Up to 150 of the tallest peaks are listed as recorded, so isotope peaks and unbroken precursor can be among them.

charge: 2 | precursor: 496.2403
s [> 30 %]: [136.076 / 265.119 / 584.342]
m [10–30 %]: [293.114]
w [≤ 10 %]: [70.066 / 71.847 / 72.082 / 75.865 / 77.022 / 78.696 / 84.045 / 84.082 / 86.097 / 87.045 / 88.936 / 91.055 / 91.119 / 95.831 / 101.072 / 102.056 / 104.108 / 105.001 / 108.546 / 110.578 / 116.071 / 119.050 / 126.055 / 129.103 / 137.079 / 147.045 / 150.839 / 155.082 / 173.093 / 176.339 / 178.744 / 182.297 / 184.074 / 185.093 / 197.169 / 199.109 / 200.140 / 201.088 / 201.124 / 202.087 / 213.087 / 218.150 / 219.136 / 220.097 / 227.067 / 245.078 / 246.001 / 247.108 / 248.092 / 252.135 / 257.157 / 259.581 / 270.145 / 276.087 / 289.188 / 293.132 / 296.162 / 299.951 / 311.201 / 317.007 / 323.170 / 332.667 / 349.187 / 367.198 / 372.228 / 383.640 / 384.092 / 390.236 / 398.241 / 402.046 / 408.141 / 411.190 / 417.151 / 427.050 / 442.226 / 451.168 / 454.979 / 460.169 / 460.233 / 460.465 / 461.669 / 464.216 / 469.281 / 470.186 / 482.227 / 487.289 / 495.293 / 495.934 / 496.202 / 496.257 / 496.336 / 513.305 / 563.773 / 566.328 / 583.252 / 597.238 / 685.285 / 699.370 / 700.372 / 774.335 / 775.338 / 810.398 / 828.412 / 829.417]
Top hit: YEDPPTAKA
Chance of being right: 0.99
PTMs: none | Chemical formula: C44H66N10O16 | Calculated monoisotopic mass: 990.4658 Da | Mass error: +0.2 ppm | Backbone bonds with an ion: 7 of 8 | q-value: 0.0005 | Measured neutral mass: 990.466 Da | Order not fixed by the main ion series: K8-A9
Peak annotations: 70.066: immonium P; 84.045: immonium E-H2O; 84.082: immonium K-NH3; 102.056: immonium E; 136.076: immonium Y; 137.079: immonium Y isotope; 155.082: int. TA-H2O; 173.093: int. TA; 185.093: int. DP-CO; 199.109: int. PT; 200.140: y2-H2O; 201.124: y2-NH3; 213.087: int. DP; 218.150: y2; 227.067: int. ED-H2O; 245.078: int. ED; 252.135: int. PTA-H2O; 265.119: a2; 270.145: int. PTA; 289.188: y3; 293.114: b2; 296.162: int. PPT; 367.198: int. PPTA; 372.228: y4-H2O; 390.236: y4; 398.241: int. PTAK; 408.141: b3; 411.190: int. DPPT; 469.281: y5-H2O; 487.289: y5; 495.293: int. PPTAK; 566.328: y6-H2O; 584.342: y6; 685.285: b6-H2O; 699.370: y7; 700.372: y7 isotope; 774.335: b7; 775.338: b7 isotope; 810.398: y8-H2O; 828.412: y8; 829.417: y8 isotope

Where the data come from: Sample species: Homo sapiens. Recorded for this sample: material: ovarian tumor tissue; clinical group: high-grade serous ovarian carcinoma; extract: MHC class I immunoprecipitated peptides (W6/32). Digestion enzyme: none used. The mass spectrometer was Q Exactive HF.